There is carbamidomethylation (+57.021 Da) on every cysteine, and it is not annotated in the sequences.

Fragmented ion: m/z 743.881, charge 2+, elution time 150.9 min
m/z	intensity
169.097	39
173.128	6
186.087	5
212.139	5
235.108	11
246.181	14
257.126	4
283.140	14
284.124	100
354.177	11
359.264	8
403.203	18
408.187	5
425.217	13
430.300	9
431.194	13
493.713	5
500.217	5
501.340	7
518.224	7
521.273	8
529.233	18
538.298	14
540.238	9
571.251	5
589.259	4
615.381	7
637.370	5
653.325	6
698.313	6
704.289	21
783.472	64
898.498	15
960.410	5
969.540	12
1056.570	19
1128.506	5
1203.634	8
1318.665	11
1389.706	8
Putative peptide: PADFSADPANAALVK (99%)
Modified residues: none | Chemical formula: C66H103N17O22 | Monoisotopic mass: 1485.7464 Da | Cleavages seen: 12 of 14 | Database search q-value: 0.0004 | Protein: Leucine/isoleucine/valine transporter subunit, periplasmic-binding component of ABC superfamily (livK1, Q1LKG9) | Organism: Cupriavidus metallidurans | Measured neutral mass: 1485.747 Da
Annotation: b3+ 284.124, y8+ 783.472, b2+ 169.097, b7+ 704.289, y11+ 1056.570, y9+ 898.498, y2+ 246.181, int. PAN 283.140, int. PANAAL 538.298, b4+ 431.194, int. PANAA 425.217, y10+ 969.540, int. PANA 354.177, int. FS 235.108, y13+ 1318.665, y4+ 430.300, y3+ 359.264, y12+ 1203.634, y14+ 1389.706, b5+ 518.224, y5+ 501.340, y6+ 615.381, b5-H2O+ 500.217, int. AN 186.087, b6-H2O+ 571.251, int. ANA 257.126, b6+ 589.259

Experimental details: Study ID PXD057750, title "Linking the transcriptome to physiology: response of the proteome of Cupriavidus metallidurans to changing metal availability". The material is from Cupriavidus metallidurans CH34. Recorded for this sample: medium: Tris-buffered mineral salt medium with sodium gluconate. Proteins were proteolysed with trypsin. Acquisition: HCD on Orbitrap Exploris 480.